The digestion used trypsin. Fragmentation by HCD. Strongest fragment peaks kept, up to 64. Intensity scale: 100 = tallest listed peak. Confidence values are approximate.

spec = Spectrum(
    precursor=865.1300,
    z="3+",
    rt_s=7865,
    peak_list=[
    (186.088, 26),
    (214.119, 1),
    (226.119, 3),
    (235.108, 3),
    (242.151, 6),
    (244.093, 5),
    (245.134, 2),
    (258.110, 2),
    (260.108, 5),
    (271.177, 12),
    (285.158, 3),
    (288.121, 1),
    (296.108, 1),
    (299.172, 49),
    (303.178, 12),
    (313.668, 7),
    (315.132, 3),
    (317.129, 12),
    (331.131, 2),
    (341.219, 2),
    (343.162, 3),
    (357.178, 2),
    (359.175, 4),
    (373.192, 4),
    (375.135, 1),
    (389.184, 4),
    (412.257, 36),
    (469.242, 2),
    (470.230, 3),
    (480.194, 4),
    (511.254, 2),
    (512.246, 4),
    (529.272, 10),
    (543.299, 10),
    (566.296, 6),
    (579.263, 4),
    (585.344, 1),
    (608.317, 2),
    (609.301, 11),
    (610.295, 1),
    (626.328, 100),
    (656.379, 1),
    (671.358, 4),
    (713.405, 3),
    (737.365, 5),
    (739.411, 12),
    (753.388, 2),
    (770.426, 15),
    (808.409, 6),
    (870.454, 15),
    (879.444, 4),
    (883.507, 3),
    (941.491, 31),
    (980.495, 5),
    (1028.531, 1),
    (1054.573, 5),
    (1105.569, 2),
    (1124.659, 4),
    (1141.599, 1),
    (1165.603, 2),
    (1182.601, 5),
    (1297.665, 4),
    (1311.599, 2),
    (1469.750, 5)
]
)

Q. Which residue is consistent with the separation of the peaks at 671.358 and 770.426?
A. Delta = 99.068; match: valine (V) (residue mass 99.068).

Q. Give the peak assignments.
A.
ion	m/z
y2+ +QR	303.178
y4+ +PE	529.272
y5+ +P	626.328
y5++	313.668
y6+ +L	739.411
y7+ +M	870.454
y8+ +A	941.491
y9+ +I	1054.573
y11+ +DQ	1297.665
y13+ +TA	1469.750
b2+ +(carb)-AA	186.088
b3+ +L	299.172
b4+ +I	412.257
b5+ +M	543.299
b6+ +Q	671.358
b7+ +V	770.426
b8+ +L	883.507
b10+ +QL	1124.659
y4-NH3+	512.246
y5-H2O+	608.317
y5-NH3+	609.301
y10-NH3+	1165.603
a3+	271.177
internal-LQ	242.151
internal-DQ	244.093
internal-IM	245.134
internal-EQ	258.110
internal-MQ	260.108
internal-TAD	288.121
internal-ADQ	315.132
internal-QVL	341.219
internal-DQI	357.178
internal-MQV	359.175
internal-IMQ	373.192

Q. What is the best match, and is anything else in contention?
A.
1) (carb)-AALIMQVLQLTADQIAMLPPEQR (confidence 99%)

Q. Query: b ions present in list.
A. b2, b3, b4, b5, b6, b7, b8 and b10.

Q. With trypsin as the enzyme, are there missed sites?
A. Zero missed sites.